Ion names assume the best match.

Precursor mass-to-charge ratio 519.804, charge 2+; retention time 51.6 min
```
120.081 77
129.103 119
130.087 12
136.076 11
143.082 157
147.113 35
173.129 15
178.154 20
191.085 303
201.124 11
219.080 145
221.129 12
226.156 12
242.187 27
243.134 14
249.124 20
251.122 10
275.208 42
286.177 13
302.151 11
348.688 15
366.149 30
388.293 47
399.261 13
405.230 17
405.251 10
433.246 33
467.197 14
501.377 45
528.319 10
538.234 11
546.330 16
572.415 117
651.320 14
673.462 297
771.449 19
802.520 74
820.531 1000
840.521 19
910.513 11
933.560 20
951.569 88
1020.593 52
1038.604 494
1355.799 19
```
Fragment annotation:
mz,ion
147.113,y1 +K
275.208,y2 +K
388.293,y3 +L
501.377,y4 +I
572.415,y5 +A
673.462,y6 +T
820.531,y7 +F
951.569,y8 +M
219.080,b2 +SM
366.149,b3 +F
467.197,b4 +T
538.234,b5 +A
651.320,b6 +I
129.103,y1-H2O
130.087,y1-NH3
802.520,y7-H2O
933.560,y8-H2O
191.085,a2
1038.604,parent
221.129,internal FT-CO
242.187,internal LK
249.124,internal FT
286.177,internal TAI
399.261,internal TAIL
433.246,internal FTAI
120.081,immonium F
Candidate: SMFTAILKK - 0.99
PTMs: none; Intensity explained: 87%; Bond coverage: 8 of 8; From protein: Lipopolysaccharide-responsive and beige-like anchor protein (LRBA, P50851); Precursor neutral mass: 1037.593 Da

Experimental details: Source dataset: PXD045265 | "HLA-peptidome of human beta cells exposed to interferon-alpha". Sample origin: Homo sapiens. Immunopeptidomics of the human ECN90 beta-cell line, resting or exposed to interferon-alpha, to see how the cytokine changes the HLA class I peptide repertoire. Only interferon-alpha-treated runs are present in this subset, with biological replicates split into odd and even HPLC fractions. Conditions of this sample: strain: ECN90 beta-cell line; material: pancreatic beta cells; treatment: interferon-alpha; fraction: odd HPLC fractions pool. There was no protease digestion in this experiment. The experiment used Q Exactive HF as its mass spectrometer.